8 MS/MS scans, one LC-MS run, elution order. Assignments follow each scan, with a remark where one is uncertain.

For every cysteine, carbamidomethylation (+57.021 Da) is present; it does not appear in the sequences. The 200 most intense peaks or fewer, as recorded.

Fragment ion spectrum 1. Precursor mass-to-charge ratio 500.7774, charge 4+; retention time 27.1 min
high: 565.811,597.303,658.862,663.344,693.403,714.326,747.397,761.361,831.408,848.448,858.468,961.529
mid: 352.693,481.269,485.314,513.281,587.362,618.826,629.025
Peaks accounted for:
| m/z | ion |
|---|---|
| 481.269 | y8 2+ |
| 587.362 | y5 |
| 747.397 | y6 |
| 831.408 | y7-NH3 |
| 848.448 | y7 |
| 961.529 | y8 |
Call: IVDCKPNVILTCNAVKR, 90%

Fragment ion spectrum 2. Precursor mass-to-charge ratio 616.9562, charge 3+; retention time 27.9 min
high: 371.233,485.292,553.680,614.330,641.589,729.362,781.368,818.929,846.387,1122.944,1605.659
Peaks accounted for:
| m/z | ion |
|---|---|
| 371.233 | y3 |
| 485.292 | y4 |
| 614.330 | y5 |
| 729.362 | y6 |
| 781.368 | y13 2+ |
Call: ASENSDRNVFDENPVR, 90%

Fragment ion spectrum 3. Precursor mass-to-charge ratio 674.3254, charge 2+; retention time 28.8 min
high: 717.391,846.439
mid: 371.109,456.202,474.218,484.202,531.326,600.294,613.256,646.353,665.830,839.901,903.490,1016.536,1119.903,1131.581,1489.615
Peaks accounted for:
| m/z | ion |
|---|---|
| 484.202 | b5-H2O |
| 531.326 | y5 |
| 613.256 | b6-H2O |
| 646.353 | y6 |
| 717.391 | y7 |
| 846.439 | y8 |
| 1016.536 | y10 |
| 1131.581 | y11 |
Call: ESDGLEADSVVAR, 99%

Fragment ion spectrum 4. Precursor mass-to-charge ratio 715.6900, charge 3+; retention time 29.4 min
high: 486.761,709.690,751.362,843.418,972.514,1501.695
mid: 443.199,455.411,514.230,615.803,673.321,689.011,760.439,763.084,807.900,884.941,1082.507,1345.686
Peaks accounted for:
| m/z | ion |
|---|---|
| 443.199 | b4-NH3 |
| 486.761 | y8 2+ |
| 514.230 | b5-NH3 |
| 615.803 | y10 2+ |
| 673.321 | y11 2+ |
| 709.690 | prec-H2O 3+ |
| 751.362 | y13 2+ |
| 760.439 | y6 |
| 807.900 | y14 2+ |
| 843.418 | y15 2+ |
| 972.514 | y8 |
| 1501.695 | y13 |
Call: QAIM[Oxidation]AIGVDEEPDNKTLER, 90%

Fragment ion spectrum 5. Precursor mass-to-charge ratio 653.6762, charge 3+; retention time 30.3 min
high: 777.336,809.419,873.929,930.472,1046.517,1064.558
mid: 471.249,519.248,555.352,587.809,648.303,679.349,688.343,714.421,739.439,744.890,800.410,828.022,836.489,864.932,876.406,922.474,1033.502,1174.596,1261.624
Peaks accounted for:
| m/z | ion |
|---|---|
| 471.249 | b4 |
| 519.248 | y5 |
| 587.809 | y11 2+ |
| 648.303 | y6 |
| 679.349 | y13-H2O 2+ |
| 688.343 | y13 2+ |
| 744.890 | y14 2+ |
| 777.336 | y7 |
| 800.410 | y15-H2O 2+ |
| 809.419 | y15 2+ |
| 864.932 | y16-H2O 2+ |
| 873.929 | y16 2+ |
| 876.406 | y8 |
| 930.472 | y17 2+ |
| 1046.517 | y10 |
| 1174.596 | y11 |
| 1261.624 | y12 |
Call: VIEELNSKGLVEESEGAR, 99%

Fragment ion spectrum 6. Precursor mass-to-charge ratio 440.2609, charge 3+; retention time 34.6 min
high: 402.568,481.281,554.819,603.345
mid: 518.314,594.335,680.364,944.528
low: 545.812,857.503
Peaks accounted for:
| m/z | ion |
|---|---|
| 481.281 | y8 2+ |
| 518.314 | y4 |
| 545.812 | y9-H2O 2+ |
| 554.819 | y9 2+ |
| 594.335 | y10-H2O 2+ |
| 603.345 | y10 2+ |
| 857.503 | y7-NH3 |
| 944.528 | y8-NH3 |
Call: LPFSSLRPVFR, 90%

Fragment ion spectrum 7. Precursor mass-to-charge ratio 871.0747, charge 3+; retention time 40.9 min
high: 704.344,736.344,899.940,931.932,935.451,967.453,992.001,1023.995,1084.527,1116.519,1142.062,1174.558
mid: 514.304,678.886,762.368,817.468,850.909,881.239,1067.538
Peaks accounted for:
| m/z | ion |
|---|---|
| 514.304 | y4 |
| 704.344 | y12-CH4SO 2+ |
| 736.344 | y12 2+ |
| 817.468 | y6 |
| 931.932 | y15 2+ |
| 935.451 | y16-CH4SO 2+ |
| 967.453 | y16 2+ |
| 1023.995 | y17 2+ |
| 1084.527 | y19-CH4SO 2+ |
| 1116.519 | y19 2+ |
Call: TYDGQLAYLDFGMM[Oxidation]GDFRPELR, 45%; TYDGQLAYLDFGM[Oxidation]MGDFRPELR, 45%
Localization is not certain.

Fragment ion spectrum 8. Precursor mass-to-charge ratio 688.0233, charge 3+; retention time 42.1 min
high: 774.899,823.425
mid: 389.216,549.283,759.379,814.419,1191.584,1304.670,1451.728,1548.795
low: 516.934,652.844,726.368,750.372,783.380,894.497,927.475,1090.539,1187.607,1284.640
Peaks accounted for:
| m/z | ion |
|---|---|
| 652.844 | y11 2+ |
| 726.368 | y12 2+ |
| 774.899 | y13 2+ |
| 814.419 | y14-H2O 2+ |
| 823.425 | y14 2+ |
| 927.475 | y8 |
| 1090.539 | y9 |
| 1191.584 | y10 |
| 1304.670 | y11 |
| 1451.728 | y12 |
| 1548.795 | y13 |
Call: YGPVPPFLTYFRFDSAGK, 90%

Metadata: The analysed material came from Arabidopsis thaliana. Sample conditions: strain: Col-0; time: 2.5 weeks growth; medium: soil, 16 hour photoperiod. Protease used: trypsin. Instrument of acquisition: Q Exactive.